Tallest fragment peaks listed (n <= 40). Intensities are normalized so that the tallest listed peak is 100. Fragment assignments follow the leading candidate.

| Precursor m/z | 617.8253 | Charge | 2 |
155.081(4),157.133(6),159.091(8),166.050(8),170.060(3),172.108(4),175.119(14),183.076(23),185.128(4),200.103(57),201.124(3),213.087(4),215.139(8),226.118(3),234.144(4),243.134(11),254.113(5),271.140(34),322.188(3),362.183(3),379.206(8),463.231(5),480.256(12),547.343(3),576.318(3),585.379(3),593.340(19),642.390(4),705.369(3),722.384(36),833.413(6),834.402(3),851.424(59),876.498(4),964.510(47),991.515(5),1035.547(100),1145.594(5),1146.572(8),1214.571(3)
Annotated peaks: 157.133 (internal-AL-28), 172.108 (a2), 175.119 (y1), 183.076 (b2-17), 185.128 (internal-AL), 200.103 (b2), 215.139 (internal-LT), 243.134 (internal-LE), 254.113 (b3-17), 271.140 (b3), 322.188 (y2), 362.183 (y3-17), 379.206 (y3), 463.231 (y4-17), 480.256 (y4), 576.318 (y5-17), 593.340 (y5), 722.384 (y6), 833.413 (y7-18), 834.402 (y7-17), 851.424 (y7), 964.510 (y8), 1035.547 (y9), 1145.594 (y10-18), 1146.572 (y10-17)
Interpretation: AQALEELTGFR 99%
Modified residues: none | Elemental formula: C54H87N15O18 | Calculated monoisotopic mass: 1233.6354 Da | Precursor mass error: +0.6 ppm | Matched intensity: 89% | Cleavages seen: 9 of 10 | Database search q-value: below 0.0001 | Protein's organism: Homo sapiens | Neutral mass: 1233.636 Da

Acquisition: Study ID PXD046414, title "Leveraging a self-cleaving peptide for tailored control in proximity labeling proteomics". The biological material was derived from Homo sapiens. Experimental condition: material: cells; extract: streptavidin pull-down of biotinylated proteins. Digestion enzyme: trypsin. The measurements were made on Q Exactive HF. Fragment peaks have been charge-reduced to 1+ wherever their charge could be determined.